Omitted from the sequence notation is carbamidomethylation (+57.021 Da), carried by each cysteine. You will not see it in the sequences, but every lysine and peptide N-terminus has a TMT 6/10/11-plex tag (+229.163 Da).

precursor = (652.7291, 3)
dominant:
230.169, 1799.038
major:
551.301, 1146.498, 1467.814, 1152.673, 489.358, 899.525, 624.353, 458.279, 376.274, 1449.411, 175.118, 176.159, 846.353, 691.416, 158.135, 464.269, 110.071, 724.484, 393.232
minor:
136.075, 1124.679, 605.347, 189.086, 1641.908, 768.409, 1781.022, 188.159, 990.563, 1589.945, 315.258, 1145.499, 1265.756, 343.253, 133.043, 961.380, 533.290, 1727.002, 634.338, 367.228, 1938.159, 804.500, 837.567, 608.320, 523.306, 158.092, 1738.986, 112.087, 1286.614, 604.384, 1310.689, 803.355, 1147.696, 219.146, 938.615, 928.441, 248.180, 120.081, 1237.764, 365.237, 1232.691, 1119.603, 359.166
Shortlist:
- HKLEGEISDLK [99%]
Calculated monoisotopic mass: 1955.1660 Da
Precursor mass error: -0.3 ppm
Intensity explained: 40%
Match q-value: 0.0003
From protein: Myosin motor domain-containing protein (NEMVEDRAFT_v1g60683, A7RUF8)
Order not shown by the fragments: G5-E6
Peak assignments: {"H immonium": 110.07, "tag ion": 230.17, "b1": 367.23, "y1": 376.27, "y2": 489.36, "y8-18^2": 551.30, "y3": 604.38, "y4": 691.42, "b2": 724.48, "y5": 804.50, "b3": 837.57, "y7": 990.56, "y8": 1119.60, "a6": 1124.68, "b6": 1152.67, "y9": 1232.69, "a7": 1237.76, "b7": 1265.76, "b9": 1467.81, "y10": 1589.95}

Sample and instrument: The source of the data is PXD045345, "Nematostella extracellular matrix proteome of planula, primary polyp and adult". The sample was taken from Nematostella vectensis. The sample: material: decellularized mesoglea (extracellular matrix). Enzyme: trypsin. MS instrument: Q Exactive.